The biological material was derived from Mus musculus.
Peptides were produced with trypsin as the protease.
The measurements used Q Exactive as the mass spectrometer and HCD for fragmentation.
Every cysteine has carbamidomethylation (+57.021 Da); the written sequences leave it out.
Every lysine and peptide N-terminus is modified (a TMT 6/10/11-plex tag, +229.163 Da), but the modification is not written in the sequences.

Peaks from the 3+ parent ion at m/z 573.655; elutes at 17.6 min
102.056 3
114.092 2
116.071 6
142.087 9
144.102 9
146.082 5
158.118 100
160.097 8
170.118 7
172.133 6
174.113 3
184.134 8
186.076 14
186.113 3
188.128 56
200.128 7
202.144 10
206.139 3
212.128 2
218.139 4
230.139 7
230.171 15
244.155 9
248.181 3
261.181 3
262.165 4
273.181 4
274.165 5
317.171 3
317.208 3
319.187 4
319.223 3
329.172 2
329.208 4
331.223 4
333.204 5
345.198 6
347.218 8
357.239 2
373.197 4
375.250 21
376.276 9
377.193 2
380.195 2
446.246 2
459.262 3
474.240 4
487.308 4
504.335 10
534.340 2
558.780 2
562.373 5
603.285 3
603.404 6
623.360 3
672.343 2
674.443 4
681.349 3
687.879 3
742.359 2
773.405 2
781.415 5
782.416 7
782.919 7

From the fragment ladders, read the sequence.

Given a precursor m/z of 573.655 and a charge of 3+, the neutral mass equals 1717.943 Da.

y ladder (C-terminus first), start = water + proton (19.018):
y1 376.276: +357.258 = K(+229.16)
y2 504.335: +128.059 = Q
y3 603.404: +99.069 = V
y4 674.443: +71.039 = A
Going from the last y ion to the whole peptide (MH+): 1044.51 = a gap, left open

Series: b; read from: N-terminus; start: a proton (1.007):
b1 345.198: +344.191 = D with the terminal +229.16
b2 474.240: +129.042 = E
b3 603.285: +129.045 = E

Joining the ladders at b 603.285 and y 674.443: 442.23 = a gap, left open

Partial sequence: DEE<442.23>AVQK.

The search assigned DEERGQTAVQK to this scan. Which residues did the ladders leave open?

Gap 442.23 -> RGQT (442.229)
Total: 1717.936 Da calculated, 1717.943 Da from the precursor.

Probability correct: 99%
Peak annotations: 376.276 (y1+); 504.335 (y2+); 603.404 (y3+); 674.443 (y4+); 623.360 (y9++); 687.879 (y10++); 345.198 (b1+); 474.240 (b2+); 603.285 (b3+); 380.195 (b4++); 558.780 (b8++); 672.343 (b10++); 487.308 (y2-NH3+); 244.155 (y2-NH3++); 329.208 (y4-NH3++); 742.359 (b4-NH3+); 446.246 (a2+); 102.056 (imm. E); 230.171 (tag ion)